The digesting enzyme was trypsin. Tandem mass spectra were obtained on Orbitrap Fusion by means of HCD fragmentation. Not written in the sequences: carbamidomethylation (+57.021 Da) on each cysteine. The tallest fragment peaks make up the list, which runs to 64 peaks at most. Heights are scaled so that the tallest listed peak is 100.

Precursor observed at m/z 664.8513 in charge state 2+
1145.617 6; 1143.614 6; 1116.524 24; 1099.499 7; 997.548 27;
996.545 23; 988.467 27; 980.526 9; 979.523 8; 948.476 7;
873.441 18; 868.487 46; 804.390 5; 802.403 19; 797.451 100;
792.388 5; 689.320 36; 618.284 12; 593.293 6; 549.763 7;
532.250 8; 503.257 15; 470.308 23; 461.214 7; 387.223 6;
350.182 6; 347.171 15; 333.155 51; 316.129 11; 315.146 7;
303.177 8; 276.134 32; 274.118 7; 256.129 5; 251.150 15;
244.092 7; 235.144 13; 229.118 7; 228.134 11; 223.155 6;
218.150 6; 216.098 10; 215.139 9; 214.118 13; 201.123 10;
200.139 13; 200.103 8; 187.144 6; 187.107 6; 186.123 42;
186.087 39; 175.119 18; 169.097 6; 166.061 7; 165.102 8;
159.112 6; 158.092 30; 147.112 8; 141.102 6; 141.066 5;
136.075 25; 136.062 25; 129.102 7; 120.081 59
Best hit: NAFQAPTEPVVR
Confidence: almost certain
Observed mass: 1327.688 Da
Order not shown by the fragments: N1-A2, P6-E8, P9-V11
Annotated peaks: 797.451 = y(7)+; 120.081 = imm(F); 333.155 = b(3)+; 868.487 = y(8)+; 186.087 = b(2)+; 276.134 = int. FQ; 158.092 = a(2)+; 997.548 = y(9)+ isotope; 470.308 = y(4)+; 996.545 = y(9)+; 175.119 = y(1)+; 347.171 = int. AFQ; 316.129 = b(3)-NH3+; 980.526 = y(9)-NH3+ isotope; 532.250 = b(5)+; 979.523 = y(9)-NH3+; 200.103 = int. QA; 461.214 = b(4)+; 315.146 = b(3)-H2O+; 1143.614 = y(10)+; 141.102 = int. AP-CO; 169.097 = int. AP